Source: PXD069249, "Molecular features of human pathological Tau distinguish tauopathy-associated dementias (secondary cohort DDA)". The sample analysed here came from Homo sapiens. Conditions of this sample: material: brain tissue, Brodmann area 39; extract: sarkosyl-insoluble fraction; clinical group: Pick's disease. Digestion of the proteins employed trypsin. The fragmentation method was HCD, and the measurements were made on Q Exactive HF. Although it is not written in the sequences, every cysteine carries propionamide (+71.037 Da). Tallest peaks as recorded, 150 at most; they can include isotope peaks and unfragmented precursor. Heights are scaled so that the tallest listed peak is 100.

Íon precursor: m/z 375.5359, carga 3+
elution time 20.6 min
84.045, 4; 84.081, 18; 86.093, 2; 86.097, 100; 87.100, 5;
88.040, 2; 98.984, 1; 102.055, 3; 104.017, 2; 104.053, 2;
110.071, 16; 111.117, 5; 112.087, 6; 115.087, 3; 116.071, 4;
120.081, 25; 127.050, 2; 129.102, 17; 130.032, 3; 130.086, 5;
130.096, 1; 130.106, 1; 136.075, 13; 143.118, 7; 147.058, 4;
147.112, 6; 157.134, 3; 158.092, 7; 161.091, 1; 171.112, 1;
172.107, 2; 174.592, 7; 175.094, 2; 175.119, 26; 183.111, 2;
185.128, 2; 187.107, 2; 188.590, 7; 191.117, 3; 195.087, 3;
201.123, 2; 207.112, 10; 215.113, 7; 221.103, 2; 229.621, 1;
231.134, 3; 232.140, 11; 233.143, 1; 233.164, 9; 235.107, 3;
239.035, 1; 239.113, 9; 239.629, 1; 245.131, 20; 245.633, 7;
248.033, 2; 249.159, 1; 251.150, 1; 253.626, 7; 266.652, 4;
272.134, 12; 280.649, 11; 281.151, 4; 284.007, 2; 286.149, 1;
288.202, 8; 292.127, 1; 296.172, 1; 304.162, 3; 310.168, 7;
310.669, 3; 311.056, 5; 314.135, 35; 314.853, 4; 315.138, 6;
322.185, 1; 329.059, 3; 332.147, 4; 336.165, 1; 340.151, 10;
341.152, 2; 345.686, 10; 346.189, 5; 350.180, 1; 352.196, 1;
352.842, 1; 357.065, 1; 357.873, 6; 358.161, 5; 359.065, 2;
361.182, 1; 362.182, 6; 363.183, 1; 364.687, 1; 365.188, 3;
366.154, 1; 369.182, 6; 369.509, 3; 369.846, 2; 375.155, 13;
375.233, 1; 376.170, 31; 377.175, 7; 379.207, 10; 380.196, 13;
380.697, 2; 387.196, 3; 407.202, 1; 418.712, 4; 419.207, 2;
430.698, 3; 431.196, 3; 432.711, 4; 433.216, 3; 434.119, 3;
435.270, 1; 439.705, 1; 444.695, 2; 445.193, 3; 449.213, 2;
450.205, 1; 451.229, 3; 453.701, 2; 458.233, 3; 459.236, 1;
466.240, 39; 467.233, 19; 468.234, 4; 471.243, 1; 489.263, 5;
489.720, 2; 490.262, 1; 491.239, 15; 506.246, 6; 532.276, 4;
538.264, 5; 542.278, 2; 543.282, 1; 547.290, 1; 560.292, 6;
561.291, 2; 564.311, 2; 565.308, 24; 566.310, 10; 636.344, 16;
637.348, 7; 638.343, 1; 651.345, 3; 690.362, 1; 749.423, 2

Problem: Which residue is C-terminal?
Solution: Arginine, written R.

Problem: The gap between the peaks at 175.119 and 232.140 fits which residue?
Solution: A gap of 57.021 fits glycine (G), residue mass 57.021.

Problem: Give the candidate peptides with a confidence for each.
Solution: HTHLAVSFGR (high)

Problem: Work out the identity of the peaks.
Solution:
y1	175.12
y2	232.14
y3	379.21
y4	466.24
y5	565.31
y6	636.34
y7	749.42
b2	239.11
b3(2+)	188.59
b4(2+)	245.13
b5	560.29
b5(2+)	280.65
y1-NH3	158.09
y2-NH3	215.11
y3-NH3	362.18
y4-NH3	449.21
b2-H2O	221.10
b3-H2O	358.16
b4-H2O	471.24
b5-H2O	542.28
internal AV-CO	143.12
internal LA-CO	157.13
internal AV	171.11
internal LA	185.13
internal VS	187.11
internal SF-CO	207.11
internal SF	235.11
internal HL	251.15
internal SFG	292.13
internal HLA	322.19
internal THL	352.20
immonium L/I	86.10
immonium H	110.07
immonium R-NH3	112.09
immonium F	120.08
immonium L/I M+1	87.10
y2 M+1	233.14
b4(2+) M+1	245.63
b5(2+) M+1	281.15
y3-NH3 M+1	363.18
b5-H2O M+1	543.28
b5 M+1	561.29
y5 M+1	566.31
y6 M+1	637.35

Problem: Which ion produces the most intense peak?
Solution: Peak m/z 86.097 -> immonium L/I: the immonium ion of leucine or isoleucine.

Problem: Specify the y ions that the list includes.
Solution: y1, y2, y3, y4, y5, y6 and y7.

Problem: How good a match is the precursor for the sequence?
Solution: Taking 375.5368 as the calculated m/z, the error equals -2.5 ppm.

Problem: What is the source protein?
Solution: Immunoglobulin superfamily member 8 (IGSF8, Q969P0), residues 195 to 204.